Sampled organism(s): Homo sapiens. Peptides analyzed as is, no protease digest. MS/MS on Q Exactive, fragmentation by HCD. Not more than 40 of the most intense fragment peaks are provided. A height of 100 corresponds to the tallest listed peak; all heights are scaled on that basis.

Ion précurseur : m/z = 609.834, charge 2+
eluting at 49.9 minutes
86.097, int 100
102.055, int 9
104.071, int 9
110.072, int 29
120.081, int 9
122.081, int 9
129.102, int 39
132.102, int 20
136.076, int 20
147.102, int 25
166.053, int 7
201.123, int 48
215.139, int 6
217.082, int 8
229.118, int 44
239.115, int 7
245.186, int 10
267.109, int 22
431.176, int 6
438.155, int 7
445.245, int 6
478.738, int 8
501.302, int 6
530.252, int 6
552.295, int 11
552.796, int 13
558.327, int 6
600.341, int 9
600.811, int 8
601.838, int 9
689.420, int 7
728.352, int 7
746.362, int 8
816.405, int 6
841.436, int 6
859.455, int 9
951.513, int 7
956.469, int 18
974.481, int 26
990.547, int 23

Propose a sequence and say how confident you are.
VESDVKSQTIL - 0.99

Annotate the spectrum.
y1	132.10
y2	245.19
y6	689.42
y9	990.55
b2	229.12
b4	431.18
b9	974.48
b7-NH3	728.35
b9-H2O	956.47
b9-H2O++	478.74
a2	201.12
internal TI	215.14
internal ES	217.08
internal KSQT	445.25
L/I immonium	86.10
E immonium	102.06